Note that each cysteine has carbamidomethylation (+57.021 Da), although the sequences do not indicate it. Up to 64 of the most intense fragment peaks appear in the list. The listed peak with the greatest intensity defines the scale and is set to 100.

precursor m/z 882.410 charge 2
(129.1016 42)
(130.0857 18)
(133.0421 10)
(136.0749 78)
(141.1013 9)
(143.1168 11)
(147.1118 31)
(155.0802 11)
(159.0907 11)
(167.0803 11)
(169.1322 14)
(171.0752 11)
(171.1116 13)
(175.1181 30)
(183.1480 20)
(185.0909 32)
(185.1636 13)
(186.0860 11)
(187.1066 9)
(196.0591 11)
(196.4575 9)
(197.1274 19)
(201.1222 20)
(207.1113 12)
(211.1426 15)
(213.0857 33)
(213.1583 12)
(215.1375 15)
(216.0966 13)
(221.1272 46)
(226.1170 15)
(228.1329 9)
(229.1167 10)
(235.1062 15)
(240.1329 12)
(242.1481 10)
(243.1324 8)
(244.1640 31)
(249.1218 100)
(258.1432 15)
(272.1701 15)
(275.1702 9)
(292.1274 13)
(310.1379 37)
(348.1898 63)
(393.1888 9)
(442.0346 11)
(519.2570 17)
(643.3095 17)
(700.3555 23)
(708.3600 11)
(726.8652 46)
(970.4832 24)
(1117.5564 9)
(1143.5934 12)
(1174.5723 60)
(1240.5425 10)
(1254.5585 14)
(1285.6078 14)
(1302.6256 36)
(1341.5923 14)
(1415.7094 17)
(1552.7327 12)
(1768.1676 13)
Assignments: 129.1016 -> y1-H2O | 130.0857 -> y1-NH3 | 136.0749 -> imm(Y) | 147.1118 -> y1 | 185.0909 -> a2 | 213.0857 -> b2 | 258.1432 -> y2-NH3 | 275.1702 -> y2 | 292.1274 -> b3-H2O | 310.1379 -> b3 | 519.2570 -> y4-H2O | 1240.5425 -> y9 | 1341.5923 -> y10
Best hit: DPPITYETFYFDQK
Certainty: highly likely, 90%
Mods: none
Calculated mass: 1762.8090 Da
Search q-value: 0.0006
Source protein: Lysosomal Pro-X carboxypeptidase (PRCP, A0A671TDH1)
Species: Sparus aurata
Neutral mass: 1762.805 Da
Residues the ladder does not order: D1-P2, Y6-D12

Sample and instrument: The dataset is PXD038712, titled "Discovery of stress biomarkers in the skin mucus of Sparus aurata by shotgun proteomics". In terms of species, the sample is from Sparus aurata. Conditions of this sample: material: skin mucus; treatment: hypoxia. The protein sample was treated with trypsin for digestion. Spectra were acquired on Q Exactive.